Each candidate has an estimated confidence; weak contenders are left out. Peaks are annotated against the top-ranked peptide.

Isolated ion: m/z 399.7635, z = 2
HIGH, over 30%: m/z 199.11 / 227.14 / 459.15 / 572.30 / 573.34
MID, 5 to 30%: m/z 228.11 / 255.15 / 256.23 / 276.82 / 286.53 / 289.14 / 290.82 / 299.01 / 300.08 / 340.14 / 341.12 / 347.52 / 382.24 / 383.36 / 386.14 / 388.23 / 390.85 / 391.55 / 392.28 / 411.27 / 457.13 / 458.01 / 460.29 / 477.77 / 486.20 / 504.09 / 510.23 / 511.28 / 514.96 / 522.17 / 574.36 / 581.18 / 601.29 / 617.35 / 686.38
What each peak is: 572.30 = y6; 573.34 = y6 isotope; 227.14 = b2; 459.15 = y5; 199.11 = a2; 289.14 = y3; 388.23 = y4; 510.23 = b5; 390.85 = prec-18^2; 340.14 = b3; 460.29 = y5 isotope; 411.27 = b4
Top candidate: ILLAVGGR (secure, 98%)
PTMs: none; Formula: C36H67N11O9; Precursor mass error: +0.2 ppm; Share of listed intensity explained: 55%; Bonds covered: 4 of 7; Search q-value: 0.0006

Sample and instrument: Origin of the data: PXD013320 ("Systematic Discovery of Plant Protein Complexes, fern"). This sample is of Ceratopteris richardii origin. The sample: run type: fraction series; material: frond extract; extract: native extract, size exclusion chromatography. Protein digestion was performed with trypsin. Instrument used: Orbitrap Fusion. Expect fragment mass errors of up to 0.5 m/z.